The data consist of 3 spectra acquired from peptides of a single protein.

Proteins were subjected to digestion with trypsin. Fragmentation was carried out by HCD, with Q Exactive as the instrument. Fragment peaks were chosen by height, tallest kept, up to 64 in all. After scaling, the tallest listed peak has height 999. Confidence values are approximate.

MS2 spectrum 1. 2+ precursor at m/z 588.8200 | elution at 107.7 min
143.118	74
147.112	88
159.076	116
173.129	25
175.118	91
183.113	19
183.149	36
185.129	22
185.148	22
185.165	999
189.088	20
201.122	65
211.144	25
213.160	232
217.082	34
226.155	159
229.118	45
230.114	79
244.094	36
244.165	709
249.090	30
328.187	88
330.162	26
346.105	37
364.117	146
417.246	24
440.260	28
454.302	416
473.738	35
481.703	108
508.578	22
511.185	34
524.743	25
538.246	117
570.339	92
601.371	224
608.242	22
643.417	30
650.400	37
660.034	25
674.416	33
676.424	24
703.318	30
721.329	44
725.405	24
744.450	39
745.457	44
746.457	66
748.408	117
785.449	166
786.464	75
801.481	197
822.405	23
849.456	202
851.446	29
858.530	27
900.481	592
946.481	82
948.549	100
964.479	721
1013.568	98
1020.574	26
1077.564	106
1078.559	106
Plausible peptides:
  VLDTM(ox)FPLPK (prob. 0.99)
Fragment ions: 147.112 is y1, 183.149 is int PL-CO, 185.165 is a2, 189.088 is int DT-CO, 201.122 is int LD-CO, 211.144 is int PL, 213.160 is b2, 217.082 is int DT, 226.155 is y2-H2O, 229.118 is int LD, 244.165 is y2, 249.090 is int TM(ox), 328.187 is b3, 346.105 is int DTM(ox)-H2O, 364.117 is int DTM(ox), 454.302 is y4, 473.738 is y8-H2O++, 511.185 is int DTM(ox)F, 601.371 is y5, 748.408 is y6, 849.456 is y7, 900.481 is y8-CH4SO, 964.479 is y8, 1013.568 is y9-CH4SO, 1077.564 is y9, 1078.559 is y9 isotope

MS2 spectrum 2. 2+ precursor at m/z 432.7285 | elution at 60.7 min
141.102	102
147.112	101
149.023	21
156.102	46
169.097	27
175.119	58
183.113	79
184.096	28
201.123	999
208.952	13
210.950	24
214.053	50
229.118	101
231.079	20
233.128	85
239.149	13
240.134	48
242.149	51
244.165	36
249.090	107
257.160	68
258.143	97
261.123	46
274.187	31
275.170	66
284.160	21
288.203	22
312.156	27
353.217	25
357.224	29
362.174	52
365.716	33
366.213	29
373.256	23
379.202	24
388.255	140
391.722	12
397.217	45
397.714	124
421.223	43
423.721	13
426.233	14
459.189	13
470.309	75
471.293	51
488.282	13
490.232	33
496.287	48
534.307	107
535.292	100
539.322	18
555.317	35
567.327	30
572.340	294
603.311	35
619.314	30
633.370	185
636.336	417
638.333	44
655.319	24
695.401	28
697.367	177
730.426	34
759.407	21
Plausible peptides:
  DITM(ox)LQK (prob. 0.99)
Fragment ions: 147.112 is y1, 201.123 is a2, 229.118 is b2, 231.079 is int TM(ox)-H2O, 242.149 is int LQ, 249.090 is int TM(ox), 257.160 is y2-H2O, 258.143 is y2-NH3, 275.170 is y2, 312.156 is b3-H2O, 362.174 is int ITM(ox), 366.213 is y6-H2O++, 388.255 is y3, 423.721 is precursor-H2O++, 459.189 is b4-H2O, 471.293 is y4-CH4SO, 490.232 is int TM(ox)LQ, 535.292 is y4, 572.340 is y5-CH4SO, 619.314 is y5-NH3, 636.336 is y5

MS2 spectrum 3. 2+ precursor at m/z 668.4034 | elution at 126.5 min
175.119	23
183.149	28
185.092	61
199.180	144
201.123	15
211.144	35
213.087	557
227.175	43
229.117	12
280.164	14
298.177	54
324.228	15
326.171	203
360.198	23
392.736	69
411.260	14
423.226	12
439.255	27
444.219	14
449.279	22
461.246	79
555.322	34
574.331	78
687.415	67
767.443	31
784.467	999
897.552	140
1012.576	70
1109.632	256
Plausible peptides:
  LLPDIPLITGQR (prob. 0.99)
Fragment ions: 175.119 is y1, 183.149 is int LP-CO, 185.092 is int PD-CO, 199.180 is a2, 201.123 is int DI-CO, 211.144 is int LP, 213.087 is int PD, 227.175 is b2, 229.117 is int DI, 324.228 is b3, 326.171 is int LPD, 360.198 is y3, 392.736 is y7++, 411.260 is a4, 423.226 is int PDIP, 439.255 is b4, 444.219 is y4-NH3, 449.279 is y8++, 461.246 is y4, 555.322 is y10++, 574.331 is y5, 687.415 is y6, 767.443 is y7-NH3, 784.467 is y7, 897.552 is y8, 1012.576 is y9, 1109.632 is y10

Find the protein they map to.
A-type ATP synthase subunit A (atpA, R9T7U9, Methanomassiliicoccus intestinalis).

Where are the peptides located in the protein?
DITMLQK (180-186), LLPDIPLITGQR (199-210), VLDTMFPLPK (211-220).

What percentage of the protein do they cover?
The peptides include 29 of the 579 residues of the protein (5%).